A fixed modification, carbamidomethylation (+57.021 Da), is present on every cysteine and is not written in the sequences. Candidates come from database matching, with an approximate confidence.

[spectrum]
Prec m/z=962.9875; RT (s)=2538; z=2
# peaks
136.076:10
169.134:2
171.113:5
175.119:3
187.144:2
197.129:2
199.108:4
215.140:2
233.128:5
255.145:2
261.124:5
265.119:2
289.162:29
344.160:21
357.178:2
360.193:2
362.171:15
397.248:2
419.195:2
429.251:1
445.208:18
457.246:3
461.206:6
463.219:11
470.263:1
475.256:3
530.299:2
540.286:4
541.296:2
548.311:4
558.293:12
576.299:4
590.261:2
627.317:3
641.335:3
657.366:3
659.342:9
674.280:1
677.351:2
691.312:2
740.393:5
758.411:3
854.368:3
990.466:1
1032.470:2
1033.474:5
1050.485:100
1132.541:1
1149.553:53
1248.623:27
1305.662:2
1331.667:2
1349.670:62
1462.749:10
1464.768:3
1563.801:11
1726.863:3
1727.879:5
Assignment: TPYTITVVPVYTEGDGGR
Match confidence: 99%
Elemental formula: C86H133N21O29; Share of listed intensity explained: 91%; Bonds covered: 11 of 17; Protein match: Collagen alpha-1(XII) chain (Col12a1, Q60847); Position in protein: 1909-1926; Neutral mass: 1923.960 Da; Peptide ends: one end was not made by the enzyme; Residues whose order the peaks leave open: T1-P2, P9-V10, Y11-E13, G14-D15
Annotation: y_10 1050.49, y_13 1349.67, y_11 1149.55, y_3 289.16, y_12 1248.62, b_3-H2O 344.16, b_4-H2O 445.21, b_3 362.17, b_5-H2O 558.29, y_15 1563.80, b_4 463.22, y_14 1462.75, Imm-Y 136.08, b_6-H2O 659.34, y_5 461.21, a_2 171.11, int PY 261.12, int PY-CO 233.13, y_16 M+1 1727.88, b_2 199.11, b_5 576.30, a_5 548.31, b_7-H2O 758.41, y_1 175.12, y_8 854.37, b_13 1464.77, y_16 1726.86, int PYTI 475.26, int PVY 360.19, int TVVP 397.25, y_10-H2O 1032.47, int YT 265.12, int TI 215.14, int VP-CO 169.13, y_13-H2O 1331.67, int VP 197.13, int TI-CO 187.14, b_6 677.35, y_7-NH3 674.28

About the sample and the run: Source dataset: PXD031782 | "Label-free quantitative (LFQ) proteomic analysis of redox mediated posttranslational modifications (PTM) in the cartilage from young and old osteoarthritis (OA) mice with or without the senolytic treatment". Source species: Mus musculus. Sample details: strain: C57BL/6; material: knee joint cartilage; health: osteoarthritis (anterior cruciate ligament transection). Protein cleavage by trypsin. Note that the instrument was Q Exactive HF.